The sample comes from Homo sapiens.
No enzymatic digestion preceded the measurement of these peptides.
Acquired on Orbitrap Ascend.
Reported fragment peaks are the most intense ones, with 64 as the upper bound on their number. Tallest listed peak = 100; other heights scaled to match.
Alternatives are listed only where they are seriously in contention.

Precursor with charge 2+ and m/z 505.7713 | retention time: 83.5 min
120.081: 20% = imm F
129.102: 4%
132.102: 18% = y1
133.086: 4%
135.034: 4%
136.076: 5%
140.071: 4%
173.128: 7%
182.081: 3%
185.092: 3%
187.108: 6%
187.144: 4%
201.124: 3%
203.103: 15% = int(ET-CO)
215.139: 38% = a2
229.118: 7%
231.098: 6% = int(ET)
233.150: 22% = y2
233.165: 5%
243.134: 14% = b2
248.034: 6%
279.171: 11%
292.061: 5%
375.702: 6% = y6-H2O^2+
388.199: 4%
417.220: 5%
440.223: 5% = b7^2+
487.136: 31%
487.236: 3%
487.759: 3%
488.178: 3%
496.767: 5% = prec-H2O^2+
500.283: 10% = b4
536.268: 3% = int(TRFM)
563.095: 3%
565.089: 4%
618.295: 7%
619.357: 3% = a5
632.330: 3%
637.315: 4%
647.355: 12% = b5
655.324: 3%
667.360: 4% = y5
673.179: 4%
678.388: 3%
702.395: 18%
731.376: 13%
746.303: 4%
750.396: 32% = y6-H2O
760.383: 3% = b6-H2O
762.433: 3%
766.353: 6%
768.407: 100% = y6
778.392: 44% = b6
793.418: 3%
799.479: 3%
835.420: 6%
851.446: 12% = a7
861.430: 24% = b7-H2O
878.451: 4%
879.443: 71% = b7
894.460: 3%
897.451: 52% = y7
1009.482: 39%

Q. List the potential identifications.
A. LETRFMTI
Confidence: confident

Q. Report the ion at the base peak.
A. That's y6 at m/z 768.407, in other words the last 6 residues (TRFMTI), charge 1+.

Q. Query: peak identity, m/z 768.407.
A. Peak at m/z 768.407, assigned y6: the last 6 residues (TRFMTI), charge 1+.